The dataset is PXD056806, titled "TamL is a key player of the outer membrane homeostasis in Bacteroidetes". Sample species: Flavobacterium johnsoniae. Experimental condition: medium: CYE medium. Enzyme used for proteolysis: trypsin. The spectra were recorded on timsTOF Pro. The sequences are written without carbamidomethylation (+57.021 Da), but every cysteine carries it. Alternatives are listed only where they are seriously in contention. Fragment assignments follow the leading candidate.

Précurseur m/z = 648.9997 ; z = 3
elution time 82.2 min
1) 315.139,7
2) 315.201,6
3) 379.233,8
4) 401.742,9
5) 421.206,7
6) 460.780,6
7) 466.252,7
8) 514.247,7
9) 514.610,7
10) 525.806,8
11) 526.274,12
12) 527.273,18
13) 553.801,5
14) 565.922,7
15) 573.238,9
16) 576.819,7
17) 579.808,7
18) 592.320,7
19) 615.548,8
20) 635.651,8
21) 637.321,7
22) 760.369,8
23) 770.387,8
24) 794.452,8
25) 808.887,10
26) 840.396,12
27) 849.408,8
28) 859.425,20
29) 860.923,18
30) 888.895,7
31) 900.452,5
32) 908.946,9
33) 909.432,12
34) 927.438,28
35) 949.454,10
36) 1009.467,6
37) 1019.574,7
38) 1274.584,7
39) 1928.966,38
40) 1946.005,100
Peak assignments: 927.44 is y8, 859.43 is y15^2, 909.43 is y8-18, 526.27 is y4, 840.40 is y7, 808.89 is y14^2, 908.95 is y16^2, 849.41 is b15^2, 579.81 is b11-18^2, 1274.58 is y11, 900.45 is y16-17^2
Sequence: KVTVDKFEASAGWFMTK - confident
PTMs: none
Theoretical neutral mass: 1943.9815 Da
Error: -2.2 ppm
Species: Flavobacterium johnsoniae
Order taken from the database: V4-K6, F7-A9, A11-W13, F14-M15, T16-K17